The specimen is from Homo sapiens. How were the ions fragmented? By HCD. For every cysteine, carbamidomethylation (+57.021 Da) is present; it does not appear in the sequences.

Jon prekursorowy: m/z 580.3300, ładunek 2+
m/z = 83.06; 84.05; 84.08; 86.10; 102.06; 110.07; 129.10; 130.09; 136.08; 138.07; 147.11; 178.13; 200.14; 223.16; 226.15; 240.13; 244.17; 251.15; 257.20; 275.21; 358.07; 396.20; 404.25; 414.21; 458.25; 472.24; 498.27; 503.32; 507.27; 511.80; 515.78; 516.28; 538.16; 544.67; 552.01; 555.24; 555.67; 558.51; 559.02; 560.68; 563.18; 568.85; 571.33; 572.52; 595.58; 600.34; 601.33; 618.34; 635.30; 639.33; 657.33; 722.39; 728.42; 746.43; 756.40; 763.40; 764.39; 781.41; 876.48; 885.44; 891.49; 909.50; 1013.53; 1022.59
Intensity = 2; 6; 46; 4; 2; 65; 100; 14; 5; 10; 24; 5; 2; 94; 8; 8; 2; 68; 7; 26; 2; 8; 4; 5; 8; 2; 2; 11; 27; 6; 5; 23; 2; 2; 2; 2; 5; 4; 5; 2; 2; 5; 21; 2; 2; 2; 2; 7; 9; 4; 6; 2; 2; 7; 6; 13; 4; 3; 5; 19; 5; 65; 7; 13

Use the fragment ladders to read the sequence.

The precursor appears at m/z 580.3300 with charge 2+; its neutral mass is 1158.645 Da.

y-ion series, C-terminus onward, starting at 19.018 (water plus a proton):
y1 147.11: +128.09 = K
y2 275.21: +128.10 = K
y3 404.25: +129.04 = E
y4 503.32: +99.07 = V
y5 618.34: +115.02 = D
y6 746.43: +128.09 = K
y7 909.50: +163.07 = Y
y8 1022.59: +113.09 = L/I
Going from the last y ion to the whole peptide (MH+): 137.06 = H

From a start of one proton (1.007), the b ions read from the N-terminal end:
b2 251.15: +250.14 = maybe H + L/I; order not shown
b3 414.21: +163.06 = Y
b5 657.33: +243.12 = maybe D + K, or G + W, or R + S; order not shown
b6 756.40: +99.07 = V
b7 885.44: +129.04 = E
b8 1013.53: +128.09 = K
What is left from the last b ion to MH+ less water: 128.11 = K

Answer: the peptide is HIYKDVEKK, with calculated mass 1158.640 Da. The steps do not tell L from I, so the letters chosen there are not shown by the ladders.

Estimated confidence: 99%
Fragment assignments: 147.11 -> y1, 275.21 -> y2, 404.25 -> y3, 503.32 -> y4, 618.34 -> y5, 746.43 -> y6, 909.50 -> y7, 1022.59 -> y8, 511.80 -> y8++, 251.15 -> b2, 414.21 -> b3, 657.33 -> b5, 756.40 -> b6, 885.44 -> b7, 1013.53 -> b8, 507.27 -> b8++, 129.10 -> y1-H2O, 130.09 -> y1-NH3, 257.20 -> y2-H2O, 600.34 -> y5-H2O, 601.33 -> y5-NH3, 728.42 -> y6-H2O, 891.49 -> y7-H2O, 396.20 -> b3-H2O, 639.33 -> b5-H2O, 498.27 -> b8-H2O++, 223.16 -> a2, 571.33 -> precursor-H2O++, 472.24 -> internal-KDVE, 84.05 -> imm. E-H2O, 84.08 -> imm. K-NH3, 86.10 -> imm. L/I, 102.06 -> imm. E, 110.07 -> imm. H, 136.08 -> imm. Y